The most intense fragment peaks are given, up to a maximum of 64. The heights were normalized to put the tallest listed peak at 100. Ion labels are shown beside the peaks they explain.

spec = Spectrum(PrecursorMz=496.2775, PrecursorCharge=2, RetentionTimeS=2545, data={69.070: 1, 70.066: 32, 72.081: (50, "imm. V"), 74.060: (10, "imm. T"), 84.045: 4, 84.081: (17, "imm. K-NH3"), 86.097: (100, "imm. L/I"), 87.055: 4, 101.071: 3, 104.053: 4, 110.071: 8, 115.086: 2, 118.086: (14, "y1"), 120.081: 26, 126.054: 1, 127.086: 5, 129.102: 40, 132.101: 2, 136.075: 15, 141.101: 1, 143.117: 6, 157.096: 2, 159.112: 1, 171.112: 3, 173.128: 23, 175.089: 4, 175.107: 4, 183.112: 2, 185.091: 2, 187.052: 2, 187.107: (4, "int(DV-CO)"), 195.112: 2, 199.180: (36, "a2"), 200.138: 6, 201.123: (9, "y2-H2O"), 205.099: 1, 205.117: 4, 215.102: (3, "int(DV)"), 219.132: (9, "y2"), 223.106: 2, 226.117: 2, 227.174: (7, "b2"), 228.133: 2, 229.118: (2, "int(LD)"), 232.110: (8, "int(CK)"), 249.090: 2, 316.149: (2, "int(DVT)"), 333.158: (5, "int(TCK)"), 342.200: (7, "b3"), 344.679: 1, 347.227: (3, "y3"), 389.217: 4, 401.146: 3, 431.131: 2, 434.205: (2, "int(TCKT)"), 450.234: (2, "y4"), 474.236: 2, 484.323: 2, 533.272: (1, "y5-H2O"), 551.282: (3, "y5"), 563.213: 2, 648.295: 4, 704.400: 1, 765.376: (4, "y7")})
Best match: LLDVTCKTV
ID confidence: high, 99%
Modifications: none | Formula: C43H78N10O14S | Theoretical neutral mass: 990.5420 Da | Precursor mass error: -1.5 ppm | Bond coverage: 7 of 8 | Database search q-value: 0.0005 | Source protein: S-phase kinase-associated protein 1 (SKP1, P63208) | Position in protein: 115-123 | Taxon: Homo sapiens | Measured neutral mass: 990.540 Da

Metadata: The sample was prepared from Homo sapiens. Immunopeptidomics study profiling the HLA class I ligandome (peptides presented by HLA class I) of the colorectal cancer cell line HCT15 carrying beta-2-microglobulin (HCT15/b2m). HLA class I complexes were immunoprecipitated with the W6/32 antibody and the eluted peptides analysed by LC-MS/MS; a single run is deposited. The workflow contained no protease digestion step. Spectra were acquired on Q Exactive.